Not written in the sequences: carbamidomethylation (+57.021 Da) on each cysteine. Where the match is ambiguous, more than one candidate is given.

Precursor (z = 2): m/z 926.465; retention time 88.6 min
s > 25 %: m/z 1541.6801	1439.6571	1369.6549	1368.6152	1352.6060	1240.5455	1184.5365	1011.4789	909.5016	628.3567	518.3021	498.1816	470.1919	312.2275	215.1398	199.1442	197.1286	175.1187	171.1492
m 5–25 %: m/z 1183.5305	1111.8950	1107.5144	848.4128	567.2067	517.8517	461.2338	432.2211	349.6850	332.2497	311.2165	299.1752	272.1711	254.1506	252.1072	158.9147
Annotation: y1 +R 175.12, y2 +P 272.17, y4 +VF 518.30, y7 +TND 848.41, y8 +Y 1011.48, y10 +GD 1183.53, y11 +G 1240.55, y12 +Q 1368.62, y13 +A 1439.66, b2 +VV 199.14, b3 +L 312.23, a2 171.15, internal LT-H2O 197.13, internal LT 215.14, y10 iso1 1184.54
Top hit: VVLTAQGGDYTNDVFPR
Confidence: 0.99
Calculated mass: 1850.9163 Da
Protein: Aspartate-semialdehyde dehydrogenase (asd, Q1LKH8)
Observed mass: 1850.915 Da
Order not shown by the fragments: G8-D9, T11-D13, V14-F15

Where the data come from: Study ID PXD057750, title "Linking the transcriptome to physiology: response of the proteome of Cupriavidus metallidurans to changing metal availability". The sample was obtained from Cupriavidus metallidurans CH34. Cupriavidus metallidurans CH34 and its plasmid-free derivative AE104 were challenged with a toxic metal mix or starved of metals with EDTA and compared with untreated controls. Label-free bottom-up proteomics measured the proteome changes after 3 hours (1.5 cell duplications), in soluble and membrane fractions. Sample details: medium: Tris-buffered mineral salt medium with sodium gluconate. The protease used was trypsin. Fragmentation: HCD; instrument: Orbitrap Exploris 480.